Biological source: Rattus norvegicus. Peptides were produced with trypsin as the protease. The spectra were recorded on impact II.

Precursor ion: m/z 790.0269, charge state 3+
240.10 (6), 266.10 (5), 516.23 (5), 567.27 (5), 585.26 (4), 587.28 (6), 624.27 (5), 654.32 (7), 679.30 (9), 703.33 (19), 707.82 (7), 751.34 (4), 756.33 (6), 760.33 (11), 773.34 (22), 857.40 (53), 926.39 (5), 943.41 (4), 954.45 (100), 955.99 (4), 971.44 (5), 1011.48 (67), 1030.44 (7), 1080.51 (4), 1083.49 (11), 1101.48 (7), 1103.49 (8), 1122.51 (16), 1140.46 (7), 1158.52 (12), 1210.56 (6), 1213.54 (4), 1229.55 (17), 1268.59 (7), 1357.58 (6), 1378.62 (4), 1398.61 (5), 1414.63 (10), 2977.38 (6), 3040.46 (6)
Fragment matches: b6+ (587.28), b15++ (679.30), y7+ (703.33), b16++ (707.82), b17++ (756.33), y8+ (760.33), b8+ (773.34), y9+ (857.40), b10-NH3+ (926.39), b10+ (943.41), y10+ (954.45), y11+ (1011.48), b11+ (1030.44), b12+ (1101.48), y12-NH3+ (1122.51), b13+ (1158.52), y13+ (1210.56), b14+ (1229.55), b15+ (1357.58), b16+ (1414.63)
Sequence: GETGNKGEP[Oxidation]GSAGAQGPPGPSGEEGK
Assignment confidence: 0.40
Alternatives: something else (0.60)